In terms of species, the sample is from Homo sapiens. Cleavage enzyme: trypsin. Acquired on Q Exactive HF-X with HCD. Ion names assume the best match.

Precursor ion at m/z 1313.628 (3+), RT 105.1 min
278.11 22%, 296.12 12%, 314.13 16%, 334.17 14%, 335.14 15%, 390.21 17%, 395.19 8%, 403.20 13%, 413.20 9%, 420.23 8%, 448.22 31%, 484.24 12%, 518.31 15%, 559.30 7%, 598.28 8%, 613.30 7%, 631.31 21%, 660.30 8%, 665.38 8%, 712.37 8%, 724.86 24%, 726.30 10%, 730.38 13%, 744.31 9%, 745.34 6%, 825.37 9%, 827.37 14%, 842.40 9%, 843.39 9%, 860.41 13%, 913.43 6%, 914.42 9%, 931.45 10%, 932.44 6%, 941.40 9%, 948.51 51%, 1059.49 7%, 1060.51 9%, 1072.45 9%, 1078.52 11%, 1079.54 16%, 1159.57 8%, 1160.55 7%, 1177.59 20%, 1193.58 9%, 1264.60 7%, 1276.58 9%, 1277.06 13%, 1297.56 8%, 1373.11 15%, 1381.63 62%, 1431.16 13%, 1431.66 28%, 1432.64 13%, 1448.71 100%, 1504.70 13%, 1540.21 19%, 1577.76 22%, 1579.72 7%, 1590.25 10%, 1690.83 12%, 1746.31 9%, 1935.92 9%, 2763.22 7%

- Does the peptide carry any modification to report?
  No reportable modification.

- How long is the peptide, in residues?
  35 amino acid residues.

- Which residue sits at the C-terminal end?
  Residue: lysine (K).

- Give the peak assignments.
  390.21 y3 | 518.31 y4 | 665.38 y5 | 948.51 y7 | 1079.54 y8 | 1193.58 y9 | 1448.71 y12 | 724.86 y12^2 | 1577.76 y13 | 1690.83 y14 | 1935.92 y16 | 1276.58 y22^2 | 1381.63 y24^2 | 1431.16 y25^2 | 1504.70 y26^2 | 1540.21 y27^2 | 1746.31 y31^2 | 334.17 b3 | 448.22 b4 | 660.30 b6 | 860.41 b8 | 931.45 b9 | 1078.52 b10 | 1177.59 b11 | 1373.11 y24-NH3^2 | 744.31 b7-NH3 | 842.40 b8-H2O | 843.39 b8-NH3 | 913.43 b9-H2O | 914.42 b9-NH3 | 1060.51 b10-H2O | 1159.57 b11-H2O | 1160.55 b11-NH3 | 278.11 int(YN) | 296.12 int(PDT-H2O) | 314.13 int(PDT) | 335.14 int(GYN) | 413.20 int(PDTV) | 484.24 int(PDTVA) | 559.30 int(PWFK) | 631.31 int(PDTVAF) | 1431.66 y25^2+i

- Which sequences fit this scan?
  IGYNPDTVAFVPISGWNGDNMLEPSANMPWFKGWK
P(correct): 99%
Other contenders: none in contention

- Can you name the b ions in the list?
  b3, b4, b6, b8, b9, b10 and b11.

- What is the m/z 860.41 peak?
  Ion b8 is the peak at m/z 860.41: the first 8 residues (IGYNPDTV), charge 1+.

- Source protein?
  Elongation factor 1-alpha 1 (EEF1A1, P68104), residues 181 to 215; the same sequence is also encoded elsewhere (other genes: 1).